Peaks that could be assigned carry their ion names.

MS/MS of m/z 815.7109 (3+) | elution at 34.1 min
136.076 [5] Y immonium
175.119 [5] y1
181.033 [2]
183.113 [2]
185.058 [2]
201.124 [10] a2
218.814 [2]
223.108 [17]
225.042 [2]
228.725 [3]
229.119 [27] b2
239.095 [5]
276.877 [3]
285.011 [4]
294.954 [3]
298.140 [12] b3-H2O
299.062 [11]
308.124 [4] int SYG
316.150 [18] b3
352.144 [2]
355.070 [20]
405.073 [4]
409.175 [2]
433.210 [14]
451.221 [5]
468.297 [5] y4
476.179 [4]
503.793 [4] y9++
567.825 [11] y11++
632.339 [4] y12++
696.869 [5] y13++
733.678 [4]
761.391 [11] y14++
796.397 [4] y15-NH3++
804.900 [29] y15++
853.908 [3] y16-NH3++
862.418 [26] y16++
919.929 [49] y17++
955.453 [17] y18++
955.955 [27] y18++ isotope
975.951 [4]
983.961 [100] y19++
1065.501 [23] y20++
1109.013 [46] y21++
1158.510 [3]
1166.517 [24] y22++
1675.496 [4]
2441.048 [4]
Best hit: IDSYGADDSEEEGAGPVERPPVR (prob. 0.99)
PTMs: none
Monoisotopic mass: 2444.1092 Da
Measured neutral mass: 2444.111 Da
Residues the ladder does not order: G13-A14, G15-R19, P20-V22

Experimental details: Sample from Homo sapiens. These are HCD spectra.